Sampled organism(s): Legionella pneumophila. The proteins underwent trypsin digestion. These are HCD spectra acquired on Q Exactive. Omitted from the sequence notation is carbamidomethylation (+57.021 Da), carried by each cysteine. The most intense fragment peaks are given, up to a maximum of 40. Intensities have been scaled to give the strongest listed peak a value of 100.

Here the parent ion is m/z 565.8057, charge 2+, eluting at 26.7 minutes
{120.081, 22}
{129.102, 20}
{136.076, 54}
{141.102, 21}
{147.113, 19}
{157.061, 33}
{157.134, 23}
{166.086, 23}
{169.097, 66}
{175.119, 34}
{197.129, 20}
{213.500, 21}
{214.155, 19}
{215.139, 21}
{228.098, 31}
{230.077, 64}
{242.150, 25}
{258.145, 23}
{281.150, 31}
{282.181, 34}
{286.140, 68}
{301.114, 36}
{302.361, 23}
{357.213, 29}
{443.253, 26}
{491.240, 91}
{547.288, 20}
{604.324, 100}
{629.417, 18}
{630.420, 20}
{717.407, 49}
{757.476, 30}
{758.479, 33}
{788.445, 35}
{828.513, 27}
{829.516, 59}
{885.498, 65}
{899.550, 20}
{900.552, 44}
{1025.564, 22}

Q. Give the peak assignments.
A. 157.061 = b2-H2O, 175.119 = y1, 228.098 = b3-H2O, 282.181 = PAI internal, 443.253 = y9 2+, 491.240 = y5, 604.324 = y6, 717.407 = y7, 788.445 = y8, 885.498 = y9, 1025.564 = y11-H2O

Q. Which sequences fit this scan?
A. SSAPAIIGGMAR (0.99)